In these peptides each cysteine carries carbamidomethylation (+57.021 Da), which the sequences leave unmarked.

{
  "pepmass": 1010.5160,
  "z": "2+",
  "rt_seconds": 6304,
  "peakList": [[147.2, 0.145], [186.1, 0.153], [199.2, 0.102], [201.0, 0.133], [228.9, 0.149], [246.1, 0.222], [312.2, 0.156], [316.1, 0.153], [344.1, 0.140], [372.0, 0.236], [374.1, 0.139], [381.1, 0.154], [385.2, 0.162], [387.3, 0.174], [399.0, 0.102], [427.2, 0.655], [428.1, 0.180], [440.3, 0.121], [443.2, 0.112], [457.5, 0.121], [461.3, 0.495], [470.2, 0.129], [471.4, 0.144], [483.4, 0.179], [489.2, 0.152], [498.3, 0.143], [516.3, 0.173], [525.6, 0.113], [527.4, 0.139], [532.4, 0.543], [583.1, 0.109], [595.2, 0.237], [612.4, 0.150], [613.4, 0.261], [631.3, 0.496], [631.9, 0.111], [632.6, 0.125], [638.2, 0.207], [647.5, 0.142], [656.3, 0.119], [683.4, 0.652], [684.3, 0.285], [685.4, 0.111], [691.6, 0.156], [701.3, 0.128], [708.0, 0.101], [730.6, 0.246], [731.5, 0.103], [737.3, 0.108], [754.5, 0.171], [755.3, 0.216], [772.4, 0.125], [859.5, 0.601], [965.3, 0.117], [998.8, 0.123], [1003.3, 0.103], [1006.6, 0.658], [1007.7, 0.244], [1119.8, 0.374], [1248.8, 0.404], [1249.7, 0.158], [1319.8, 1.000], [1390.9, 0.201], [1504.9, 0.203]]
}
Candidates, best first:
  ESLDANAAELFEVVASGAVK (confidence 99%)
Mods: none; Formula: C88H142N22O32; Calculated mass: 2019.0161 Da; Share of listed intensity explained: 62%; Bonds covered: 12 of 19; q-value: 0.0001; Precursor neutral mass: 2019.017 Da
Identified fragments: 147.2 y1, 461.3 y5, 532.4 y6, 631.3 y7, 730.6 y8, 859.5 y9, 1006.6 y10, 1119.8 y11, 1248.8 y12, 1319.8 y13, 1390.9 y14, 1504.9 y15, 516.3 b5, 701.3 b7, 772.4 b8, 199.2 b2-H2O, 312.2 b3-H2O, 427.2 b4-H2O, 498.3 b5-H2O, 683.4 b7-H2O, 754.5 b8-H2O, 755.3 b8-NH3, 613.4 b6-NH3 or y7-H2O, 428.1 b4-H2O 13C, 731.5 y8 13C, 1007.7 y10 13C, 1249.7 y12 13C

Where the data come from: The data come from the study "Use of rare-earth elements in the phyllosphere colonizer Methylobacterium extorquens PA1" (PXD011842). Source organism: Methylorubrum extorquens PA1. Sample details: strain: PA1; material: bacterial cells. Proteolysis was carried out with trypsin. MS instrument: Orbitrap Fusion | fragmentation: HCD. Fragments were measured at unit resolution, so match them within 0.5 m/z.